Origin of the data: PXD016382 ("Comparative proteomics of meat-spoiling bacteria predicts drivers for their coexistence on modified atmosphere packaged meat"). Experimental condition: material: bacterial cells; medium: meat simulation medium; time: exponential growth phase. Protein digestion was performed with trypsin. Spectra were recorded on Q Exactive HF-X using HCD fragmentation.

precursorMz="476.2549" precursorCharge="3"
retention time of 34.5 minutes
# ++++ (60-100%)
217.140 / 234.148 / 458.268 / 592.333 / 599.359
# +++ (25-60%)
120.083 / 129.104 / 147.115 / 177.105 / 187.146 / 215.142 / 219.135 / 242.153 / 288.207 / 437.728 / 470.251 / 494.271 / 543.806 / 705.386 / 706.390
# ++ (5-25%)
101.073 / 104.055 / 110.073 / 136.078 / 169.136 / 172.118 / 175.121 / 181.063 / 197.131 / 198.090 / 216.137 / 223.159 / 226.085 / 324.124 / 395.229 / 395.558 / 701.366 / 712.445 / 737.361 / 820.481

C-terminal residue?
Arginine (R)

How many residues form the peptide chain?
The peptide has 12 residues.

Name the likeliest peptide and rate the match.
QDPVIGRDEEIR
Reliability: 99%

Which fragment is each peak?
101.073 a1+, 175.121 y1+, 226.085 b2-H2O+, 288.207 y2+, 324.124 b3-NH3+, 437.728 y7++, 470.251 parent-H2O+++, 494.271 y8++, 543.806 y9++, 592.333 y10++

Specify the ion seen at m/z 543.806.
At m/z 543.806: y9++, corresponding to the last 9 residues (VIGRDEEIR), charge 2+.